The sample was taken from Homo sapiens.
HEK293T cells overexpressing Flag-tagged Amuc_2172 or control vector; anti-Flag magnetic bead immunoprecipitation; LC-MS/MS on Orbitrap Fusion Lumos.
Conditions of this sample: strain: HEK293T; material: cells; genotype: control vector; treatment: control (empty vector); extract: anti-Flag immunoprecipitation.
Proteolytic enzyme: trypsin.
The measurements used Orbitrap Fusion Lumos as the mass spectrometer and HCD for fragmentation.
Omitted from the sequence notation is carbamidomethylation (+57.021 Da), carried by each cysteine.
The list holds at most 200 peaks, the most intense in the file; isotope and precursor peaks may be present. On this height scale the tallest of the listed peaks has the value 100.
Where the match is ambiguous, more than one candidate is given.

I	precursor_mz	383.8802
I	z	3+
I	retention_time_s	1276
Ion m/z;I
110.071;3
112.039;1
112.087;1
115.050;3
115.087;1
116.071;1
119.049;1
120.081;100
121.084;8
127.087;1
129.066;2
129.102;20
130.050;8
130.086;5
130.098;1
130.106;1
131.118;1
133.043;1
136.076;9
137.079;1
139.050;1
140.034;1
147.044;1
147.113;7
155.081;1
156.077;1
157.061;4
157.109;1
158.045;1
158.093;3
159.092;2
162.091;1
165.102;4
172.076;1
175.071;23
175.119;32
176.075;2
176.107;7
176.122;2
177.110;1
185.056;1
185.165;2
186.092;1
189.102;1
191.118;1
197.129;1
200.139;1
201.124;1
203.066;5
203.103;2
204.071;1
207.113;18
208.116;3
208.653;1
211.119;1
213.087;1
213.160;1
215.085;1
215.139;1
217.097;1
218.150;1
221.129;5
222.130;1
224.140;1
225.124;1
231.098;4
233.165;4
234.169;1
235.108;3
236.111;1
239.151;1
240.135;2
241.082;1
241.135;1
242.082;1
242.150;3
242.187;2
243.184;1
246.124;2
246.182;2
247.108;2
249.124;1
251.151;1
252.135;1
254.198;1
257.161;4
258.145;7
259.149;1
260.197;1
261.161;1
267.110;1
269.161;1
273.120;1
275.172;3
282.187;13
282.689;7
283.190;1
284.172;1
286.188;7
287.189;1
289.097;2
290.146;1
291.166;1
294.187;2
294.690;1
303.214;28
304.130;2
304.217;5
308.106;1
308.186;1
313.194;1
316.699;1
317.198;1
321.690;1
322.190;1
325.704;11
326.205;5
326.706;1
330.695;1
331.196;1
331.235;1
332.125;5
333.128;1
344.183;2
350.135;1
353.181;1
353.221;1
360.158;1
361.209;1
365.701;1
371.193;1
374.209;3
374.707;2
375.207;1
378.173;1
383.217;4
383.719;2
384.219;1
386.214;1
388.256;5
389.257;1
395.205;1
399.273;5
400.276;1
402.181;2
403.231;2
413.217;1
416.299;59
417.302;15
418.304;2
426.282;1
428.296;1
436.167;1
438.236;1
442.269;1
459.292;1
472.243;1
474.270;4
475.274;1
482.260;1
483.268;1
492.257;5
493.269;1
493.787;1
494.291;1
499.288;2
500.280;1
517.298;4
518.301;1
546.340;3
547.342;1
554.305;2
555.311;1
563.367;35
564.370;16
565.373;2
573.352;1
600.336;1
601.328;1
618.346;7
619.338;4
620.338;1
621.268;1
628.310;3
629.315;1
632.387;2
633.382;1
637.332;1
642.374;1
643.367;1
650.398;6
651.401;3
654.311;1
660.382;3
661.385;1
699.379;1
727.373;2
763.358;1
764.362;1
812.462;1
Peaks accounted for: 175.12 -> y1 +R; 290.15 -> y2 +D; 403.23 -> y3 +I; 258.15 -> b2 +KE; 499.29 -> b4 +LQ; 600.34 -> b5 +T; 374.21 -> b6++ +F; 157.11 -> y1-H2O; 158.09 -> y1-NH3; 273.12 -> y2-NH3; 438.24 -> y7-NH3++; 240.14 -> b2-H2O; 353.22 -> b3-H2O; 482.26 -> b4-NH3; 353.18 -> int(ELQ-H2O); 371.19 -> int(ELQ); 472.24 -> int(ELQT); 112.09 -> imm(R-NH3); 120.08 -> imm(F); 121.08 -> imm(F) isotope; 176.12 -> y1 isotope; 259.15 -> b2 isotope; 374.71 -> b6++ isotope; 375.21 -> b6++ 2nd isotope
First choice: KELQTFIDR - about even, 60% or DSSTEKLLQK as its M+1 isotope - less likely, 10%
The fragments do not clearly separate these candidates.